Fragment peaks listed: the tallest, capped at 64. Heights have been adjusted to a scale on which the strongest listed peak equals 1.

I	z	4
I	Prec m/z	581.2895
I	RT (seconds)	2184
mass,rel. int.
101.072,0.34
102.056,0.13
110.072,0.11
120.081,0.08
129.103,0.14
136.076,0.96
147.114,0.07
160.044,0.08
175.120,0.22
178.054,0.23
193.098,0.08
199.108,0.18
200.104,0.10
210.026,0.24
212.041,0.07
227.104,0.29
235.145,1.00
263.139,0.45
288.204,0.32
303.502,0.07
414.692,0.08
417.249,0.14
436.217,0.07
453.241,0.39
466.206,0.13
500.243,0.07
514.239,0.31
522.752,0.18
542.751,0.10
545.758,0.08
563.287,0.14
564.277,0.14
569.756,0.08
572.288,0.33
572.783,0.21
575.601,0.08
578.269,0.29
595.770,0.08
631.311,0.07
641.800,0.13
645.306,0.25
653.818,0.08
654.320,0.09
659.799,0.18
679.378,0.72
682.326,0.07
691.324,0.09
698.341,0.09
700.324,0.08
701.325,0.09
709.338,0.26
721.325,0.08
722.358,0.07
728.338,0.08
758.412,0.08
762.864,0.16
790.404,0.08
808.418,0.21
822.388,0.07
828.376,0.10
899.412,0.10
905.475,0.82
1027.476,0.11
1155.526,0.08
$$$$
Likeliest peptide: VYAGAEHPHQAQQPEVYELR
P(correct): 99%
Chemical formula: C103H152N30O32
Precursor mass error: +4.3 ppm
Matched intensity: 62%
Cleavages seen: 10 of 19
Residues whose order the peaks leave open: V1-Y2, A3-H7, P8-Q10, A11-Q12, V16-Y17
Peaks accounted for:
immonium Q: 101.07
immonium E: 102.06
immonium H: 110.07
immonium Y: 136.08
y1+: 175.12
PE-CO internal: 199.11
QA internal: 200.10
PE internal: 227.10
a2+: 235.15
b2+: 263.14
y2+: 288.20
y3+: 417.25
y7++: 453.24
b10++: 545.76
y4-NH3+: 563.29
y9-NH3++: 572.78
b12++: 645.31
y5+: 679.38
b13-H2O++: 700.32
b13++: 709.34
b7+: 728.34
y6-H2O+: 790.40
y6+: 808.42
b15++: 822.39
y7+: 905.48

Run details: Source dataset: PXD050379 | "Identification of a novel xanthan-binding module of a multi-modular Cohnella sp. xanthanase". Source species: Cohnella sp. A xanthan-degrading Cohnella sp. isolate from spoiled food thickener was grown on LB, glucose mineral medium or xanthan mineral medium. Culture supernatant secretomes (three biological replicates per medium) were compared by label-free proteomics to find xanthan-induced enzymes, leading to the xanthanase CspXan9 and its novel CBM66 xanthan-binding module. Sample conditions: strain: 56 VKM B-36720; genome: JAZDQE000000000; material: culture supernatant (secretome); extract: in-gel tryptic digest. The sample was digested using trypsin. Spectra were recorded on Q Exactive HF using HCD fragmentation.